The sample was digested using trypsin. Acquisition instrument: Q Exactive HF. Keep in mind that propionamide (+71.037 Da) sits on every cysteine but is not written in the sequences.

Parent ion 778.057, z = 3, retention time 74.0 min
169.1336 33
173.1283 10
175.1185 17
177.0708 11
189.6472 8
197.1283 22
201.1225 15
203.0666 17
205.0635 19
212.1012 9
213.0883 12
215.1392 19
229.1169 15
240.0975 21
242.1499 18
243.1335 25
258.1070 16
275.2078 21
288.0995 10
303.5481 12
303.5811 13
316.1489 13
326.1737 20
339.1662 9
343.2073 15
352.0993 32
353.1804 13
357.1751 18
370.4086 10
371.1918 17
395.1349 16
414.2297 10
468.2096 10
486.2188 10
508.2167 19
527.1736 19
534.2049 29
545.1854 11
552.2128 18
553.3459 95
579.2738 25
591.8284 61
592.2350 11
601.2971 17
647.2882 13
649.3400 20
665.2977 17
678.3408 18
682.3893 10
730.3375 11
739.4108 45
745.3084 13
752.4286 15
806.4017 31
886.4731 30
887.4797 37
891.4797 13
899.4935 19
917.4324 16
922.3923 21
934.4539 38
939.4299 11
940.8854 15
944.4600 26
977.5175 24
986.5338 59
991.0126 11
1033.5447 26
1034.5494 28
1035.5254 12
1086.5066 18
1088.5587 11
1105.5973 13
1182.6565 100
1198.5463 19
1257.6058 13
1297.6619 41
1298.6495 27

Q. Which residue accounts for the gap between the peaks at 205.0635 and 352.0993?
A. Observed difference: 147.0358. Matching residue: methionine (M) with oxidation. Residue mass: 147.0354.

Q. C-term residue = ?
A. Lysine, written K.

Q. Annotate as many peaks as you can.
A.
275.2078: y(2)
752.4286: y(6)
899.4935: y(7)
986.5338: y(8)
1182.6565: y(10)
591.8284: y(10)^2
1297.6619: y(11)
649.3400: y(11)^2
205.0635: b(2)
352.0993: b(3)
552.2128: b(5)
665.2977: b(6)
922.3923: b(8)
288.0995: b(3)-CH4SO
534.2049: b(5)-H2O
601.2971: b(6)-CH4SO
647.2882: b(6)-H2O
730.3375: b(7)-CH4SO
1086.5066: b(10)-CH4SO
177.0708: a(2)
353.1804: internal IEQ-H2O
357.1751: internal QLD
371.1918: internal IEQ
486.2188: internal EQLD

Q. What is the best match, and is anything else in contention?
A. M(+15.99)GM(+15.99)SIIEQLDPVSFSNYLKK
Assignment confidence: 99%

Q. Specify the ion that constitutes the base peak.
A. At m/z 1182.6565 the ion is y(10), which denotes the last 10 residues (PVSFSNYLKK), charge 1+.

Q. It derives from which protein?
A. Protein MEMO1 (MEMO1, Q2HJH7), residues 219 to 238.

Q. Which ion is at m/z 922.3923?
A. The m/z 922.3923 peak is b(8), meaning the first 8 residues (MGMSIIEQ), charge 1+.

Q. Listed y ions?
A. y2, y6, y7, y8, y10 and y11.